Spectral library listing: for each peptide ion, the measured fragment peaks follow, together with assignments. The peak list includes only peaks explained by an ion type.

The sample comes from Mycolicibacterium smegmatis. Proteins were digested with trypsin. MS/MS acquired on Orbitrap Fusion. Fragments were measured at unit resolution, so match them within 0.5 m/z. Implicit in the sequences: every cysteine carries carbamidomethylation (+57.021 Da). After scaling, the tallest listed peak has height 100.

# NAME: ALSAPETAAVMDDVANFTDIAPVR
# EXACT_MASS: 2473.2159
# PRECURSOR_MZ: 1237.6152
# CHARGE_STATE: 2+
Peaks
157.15 [29] a(2) or y(1)-H2O,
175.14 [43] y(1),
185.14 [82] b(2),
244.14 [32] a(3),
254.14 [46] b(3)-H2O,
272.17 [47] b(3),
325.10 [52] b(4)-H2O,
371.22 [88] y(3),
372.16 [31] y(3) M+1,
442.29 [100] y(4),
443.18 [27] y(4) M+1,
555.38 [67] y(5),
556.38 [24] y(5) M+1,
569.37 [29] b(6),
670.27 [17] b(7) or y(6),
723.32 [14] b(8)-H2O,
771.33 [33] y(7),
772.32 [21] y(7) M+1,
794.33 [15] b(9)-H2O,
812.40 [14] b(9),
911.49 [12] b(10),
1032.52 [38] y(9),
1033.53 [15] y(9) M+1,
1103.60 [63] y(10),
1104.56 [27] y(10) M+1,
1202.67 [25] y(11),
1203.64 [17] y(11) M+1,
1317.66 [18] y(12),
1432.76 [12] y(13)
Probability correct: 99%

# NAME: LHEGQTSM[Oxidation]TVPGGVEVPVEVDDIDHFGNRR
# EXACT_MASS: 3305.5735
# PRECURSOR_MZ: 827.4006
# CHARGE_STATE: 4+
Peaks
175.17 [29] y(1),
251.16 [35] b(2),
283.20 [37] b(5)++,
380.21 [18] b(3),
394.11 [42] y(6)++,
437.18 [14] b(4),
565.27 [21] b(5),
648.31 [11] b(6)-H2O,
666.36 [13] b(6),
672.52 [21] y(11)++,
735.34 [19] b(7)-H2O,
753.38 [13] b(7),
769.41 [23] y(6)-NH3 or y(21)+++,
786.56 [54] y(6),
787.59 [21] y(6) M+1,
834.91 [36] y(14)++,
884.52 [26] y(15)++ or y(7)-NH3,
901.63 [14] y(7),
949.23 [28] y(16)++,
973.51 [10] b(19)-H2O++ or a(9),
983.44 [30] b(9)-H2O,
984.51 [21] b(9)-H2O M+1,
998.77 [11] y(17)++,
1001.55 [14] b(9),
1014.54 [13] y(8),
1055.72 [23] y(19)++,
1100.51 [15] b(10),
1104.48 [100] y(20)++
Probability correct: 99%

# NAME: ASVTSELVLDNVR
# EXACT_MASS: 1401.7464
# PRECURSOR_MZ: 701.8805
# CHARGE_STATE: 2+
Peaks
159.10 [19] b(2),
175.17 [60] y(1),
240.17 [35] b(3)-H2O,
359.27 [26] b(4),
388.28 [48] y(3),
503.26 [34] y(4),
557.25 [18] b(6)-H2O,
599.34 [15] y(5)-NH3,
616.41 [87] y(5),
617.41 [24] y(5) M+1,
666.49 [16] y(12)++,
670.47 [14] b(7)-H2O,
715.45 [82] y(6),
828.54 [46] y(7),
829.53 [17] y(7) M+1,
957.62 [41] y(8),
1026.64 [12] y(9)-H2O,
1044.60 [100] y(9),
1045.53 [14] y(9) M+1,
1145.73 [50] y(10),
1146.76 [28] y(10) M+1,
1244.62 [10] y(11)
Probability correct: 99%

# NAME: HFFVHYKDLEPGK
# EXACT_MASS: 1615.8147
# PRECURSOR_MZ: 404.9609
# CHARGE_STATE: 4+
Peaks
120.20 [49] immonium F,
129.10 [94] y(1)-H2O,
136.05 [41] immonium Y,
147.01 [51] y(1),
186.17 [31] y(2)-H2O,
204.15 [100] y(2),
257.11 [61] a(2),
285.11 [81] b(2),
301.24 [92] y(3),
334.65 [50] b(5)++,
414.24 [67] b(3)-H2O,
432.19 [57] b(3),
531.42 [45] b(4),
532.38 [21] b(4) M+1
Probability correct: 99%

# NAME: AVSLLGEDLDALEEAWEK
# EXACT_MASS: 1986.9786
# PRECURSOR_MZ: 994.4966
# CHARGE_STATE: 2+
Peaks
130.10 [15] y(1)-NH3,
143.10 [35] a(2),
147.13 [17] y(1),
159.14 [18] immonium W,
171.07 [44] b(2),
240.04 [60] b(3)-H2O,
258.10 [100] b(3),
343.15 [21] a(4),
353.16 [74] b(4)-H2O,
371.21 [29] b(4),
456.30 [15] a(5),
462.22 [30] y(3),
484.33 [13] b(5),
523.26 [14] b(6)-H2O,
533.27 [26] y(4),
662.36 [18] y(5),
785.50 [13] b(8),
791.33 [25] y(6),
792.44 [12] y(6) M+1,
809.48 [8] y(14)++,
904.40 [26] y(7),
905.46 [9] y(7) M+1,
975.45 [31] y(8),
976.47 [8] y(8) M+1,
1090.55 [20] y(9),
1091.55 [9] y(9) M+1,
1203.64 [22] y(10),
1318.54 [24] y(11),
1504.61 [11] y(13)
Probability correct: 99%

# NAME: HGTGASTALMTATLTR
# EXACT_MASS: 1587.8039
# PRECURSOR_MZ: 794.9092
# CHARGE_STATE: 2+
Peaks
167.10 [12] a(2),
175.13 [40] y(1),
195.05 [100] b(2),
396.21 [11] a(5),
424.14 [13] b(5),
662.33 [10] y(6),
778.32 [48] b(9)-H2O,
786.18 [59] parent-H2O++,
906.43 [85] y(8),
907.41 [18] y(8) M+1,
977.71 [16] y(9),
1078.62 [20] y(10),
1165.74 [21] y(11),
1293.67 [14] y(13),
1376.72 [13] y(14)-H2O,
1451.75 [18] y(15)
Probability correct: 99%